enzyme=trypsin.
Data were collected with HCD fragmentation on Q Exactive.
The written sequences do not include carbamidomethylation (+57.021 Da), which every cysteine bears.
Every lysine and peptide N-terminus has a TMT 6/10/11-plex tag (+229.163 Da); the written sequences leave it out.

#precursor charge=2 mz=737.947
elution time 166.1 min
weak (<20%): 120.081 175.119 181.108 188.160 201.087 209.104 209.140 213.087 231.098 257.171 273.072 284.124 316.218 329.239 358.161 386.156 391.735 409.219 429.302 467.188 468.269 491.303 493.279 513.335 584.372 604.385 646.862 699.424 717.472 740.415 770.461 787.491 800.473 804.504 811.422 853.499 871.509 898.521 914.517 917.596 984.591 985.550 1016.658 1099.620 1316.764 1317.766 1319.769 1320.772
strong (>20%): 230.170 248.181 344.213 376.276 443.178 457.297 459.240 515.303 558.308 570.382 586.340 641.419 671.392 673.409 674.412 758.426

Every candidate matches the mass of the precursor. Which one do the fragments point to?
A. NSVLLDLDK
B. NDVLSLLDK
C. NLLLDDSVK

NDVLSLLDK, labeled B. b and y ions matched in the spectrum: 7 for A, 15 for B and 5 for C.

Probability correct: 99%
Peak labels: 230.170 (whole tag), 316.218 (a1), 344.213 (b1), 376.276 (y1), 459.240 (b2), 491.303 (y2), 558.308 (b3), 604.385 (y3), 671.392 (b4), 717.472 (y4), 740.415 (b5-H2O), 758.426 (b5), 804.504 (y5), 853.499 (b6-H2O), 871.509 (b6), 917.596 (y6), 984.591 (b7), 1016.658 (y7), 1099.620 (b8)